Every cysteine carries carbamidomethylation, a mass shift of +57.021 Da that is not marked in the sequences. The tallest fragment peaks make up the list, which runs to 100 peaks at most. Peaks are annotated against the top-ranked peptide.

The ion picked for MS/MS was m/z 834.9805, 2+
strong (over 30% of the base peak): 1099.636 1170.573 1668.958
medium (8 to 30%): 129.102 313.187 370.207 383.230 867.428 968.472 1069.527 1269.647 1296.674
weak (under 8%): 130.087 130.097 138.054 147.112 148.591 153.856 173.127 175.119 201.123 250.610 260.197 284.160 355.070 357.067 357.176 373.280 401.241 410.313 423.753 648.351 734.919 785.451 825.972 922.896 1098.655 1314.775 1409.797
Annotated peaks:
ion	m/z
precursor	1668.958
y10	1099.636
b13	1296.674
y1-H2O	129.102
internal GPSK	370.207
internal PSK	313.187
y14^2	734.919
y1	147.112
b2	201.123
precursor-H2O^2	825.972
a2	173.127
y15^2	785.451
y12	1314.775
y3	373.280
internal IQN[Deamidated]	357.176
y1-NH3	130.087
y2	260.197
Interpretation: VTGPSKPSSVIQN[Deamidated]IIK
Reliability: 0.85
Could also be: anything else (0.15)
Calculated monoisotopic mass: 1667.9458 Da | Backbone bonds with an ion: 7 of 15 | Order not shown by the fragments: G3-P4, S5-K6, P7-N13

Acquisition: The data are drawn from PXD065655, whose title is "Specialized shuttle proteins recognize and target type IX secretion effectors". Biological source: Flavobacterium johnsoniae. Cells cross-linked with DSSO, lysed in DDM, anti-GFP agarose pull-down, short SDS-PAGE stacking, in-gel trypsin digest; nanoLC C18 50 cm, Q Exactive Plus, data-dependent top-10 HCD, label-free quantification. The sample: strain: CJ1827 (streptomycin-resistant derivative of ATCC 17061); material: cell lysate; medium: Casitone Yeast Extract (CYE); extract: anti-GFP co-immunoprecipitation after DSSO cross-linking. Peptides were generated by digestion with trypsin. The data come from Q Exactive Plus. Fragments with a clear isotope pattern were recalculated as singly charged ions.